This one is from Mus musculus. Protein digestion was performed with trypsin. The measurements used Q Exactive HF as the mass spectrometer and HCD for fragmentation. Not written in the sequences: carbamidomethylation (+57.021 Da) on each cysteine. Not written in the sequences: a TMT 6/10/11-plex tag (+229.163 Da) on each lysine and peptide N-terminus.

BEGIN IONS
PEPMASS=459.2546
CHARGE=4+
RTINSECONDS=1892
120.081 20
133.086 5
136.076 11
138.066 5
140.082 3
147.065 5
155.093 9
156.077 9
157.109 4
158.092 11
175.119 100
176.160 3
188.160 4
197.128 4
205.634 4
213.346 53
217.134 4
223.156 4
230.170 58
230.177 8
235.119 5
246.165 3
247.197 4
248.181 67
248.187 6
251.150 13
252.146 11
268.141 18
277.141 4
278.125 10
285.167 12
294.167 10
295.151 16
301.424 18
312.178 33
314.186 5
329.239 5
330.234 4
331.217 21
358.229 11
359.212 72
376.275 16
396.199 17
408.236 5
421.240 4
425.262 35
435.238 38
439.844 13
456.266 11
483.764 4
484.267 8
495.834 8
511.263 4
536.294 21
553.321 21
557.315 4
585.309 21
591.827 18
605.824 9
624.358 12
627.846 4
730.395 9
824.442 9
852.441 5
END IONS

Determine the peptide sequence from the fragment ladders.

Precursor m/z 459.2546 at 4+ works out to 1832.989 Da neutral mass.

y ladder, read from the C-terminal end, beginning with water plus a proton (19.018):
y1 175.119: +156.101 = R
y2 312.178: +137.059 = H
y3 425.262: +113.084 = L/I
y4 553.321: +128.059 = Q
y5 624.358: +71.037 = A
Interval from the last y ion to the full peptide (MH+): 1209.64 = a stretch that the mass alone does not identify

b ladder, read from the N-terminal end, beginning with a proton (1.007):
b1 359.212: +358.205 = E with the terminal +229.16
b2 456.266: +97.054 = P
b3 585.309: +129.043 = E

Across the two ladders, b 585.309 to the complement of y 624.358: 625.34 = a stretch that the mass alone does not identify

The steps fix EPE[625.34 Da]AQLHR, where a mass stands for residues that they leave open. Leu and Ile weigh the same, so both are written L.

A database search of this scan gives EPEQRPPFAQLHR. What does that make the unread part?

Gap 625.34 -> QRPPF (625.334)
Calculated mass 1832.985 Da; observed 1832.989 Da.

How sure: confident, 99%
Marked peaks:
175.119  y(1)
359.212  b(1)
230.170  whole tag
435.238  b(5)^2
425.262  y(3)
312.178  y(2)
536.294  y(4)-NH3
331.217  a(1)
585.309  b(3)
553.321  y(4)
120.081  immonium F
295.151  y(2)-NH3
251.150  int. LH
285.167  int. QR
624.358  y(5)
456.266  b(2)
158.092  y(1)-NH3
294.167  y(2)-H2O
605.824  b(8)^2
852.441  b(5)-NH3
408.236  y(3)-NH3
483.764  b(6)^2
511.263  int. PEQR
157.109  y(1)-H2O
557.315  a(3)
223.156  int. LH-CO